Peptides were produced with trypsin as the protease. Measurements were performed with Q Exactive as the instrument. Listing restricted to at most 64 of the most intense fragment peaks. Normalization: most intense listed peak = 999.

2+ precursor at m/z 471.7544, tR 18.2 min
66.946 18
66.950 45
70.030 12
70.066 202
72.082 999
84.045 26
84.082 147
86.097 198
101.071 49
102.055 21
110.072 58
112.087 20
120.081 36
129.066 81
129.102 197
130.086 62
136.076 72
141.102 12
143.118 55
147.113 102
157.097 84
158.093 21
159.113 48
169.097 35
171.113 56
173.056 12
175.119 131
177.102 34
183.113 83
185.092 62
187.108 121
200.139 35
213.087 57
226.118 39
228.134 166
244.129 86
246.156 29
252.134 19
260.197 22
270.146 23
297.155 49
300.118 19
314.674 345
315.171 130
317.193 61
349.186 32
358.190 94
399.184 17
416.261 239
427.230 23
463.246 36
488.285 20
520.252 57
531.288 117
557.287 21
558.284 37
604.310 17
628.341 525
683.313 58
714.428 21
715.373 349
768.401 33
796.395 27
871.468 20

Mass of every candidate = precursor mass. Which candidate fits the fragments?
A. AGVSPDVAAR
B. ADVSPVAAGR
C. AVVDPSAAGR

The peptide is AGVSPDVAAR (A). b and y ions matched: 12 for A, 3 for B and 4 for C.

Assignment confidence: 0.99
Annotation: y(1) 175.119; y(2) 246.156; y(3) 317.193; y(4) 416.261; y(5) 531.288; y(6) 628.341; y(6)^2 314.674; y(7) 715.373; y(7)^2 358.190; y(9) 871.468; b(2) 129.066; b(3) 228.134; y(1)-NH3 158.093; y(7)-H2O^2 349.186; y(9)-H2O^2 427.230; b(4)-H2O 297.155; a(2) 101.071; a(3) 200.139; parent-NH3^2 463.246; internal GV-CO 129.102; internal VA-CO 143.118; internal GV 157.097; internal VS-CO 159.113; internal VS-H2O 169.097; internal VA 171.113; internal SP 185.092; internal VS 187.108; internal PD 213.087; internal GVS-H2O 226.118; internal GVS 244.129; internal SPD 300.118; Imm-P 70.066; Imm-V 72.082; Imm-R-NH3 112.087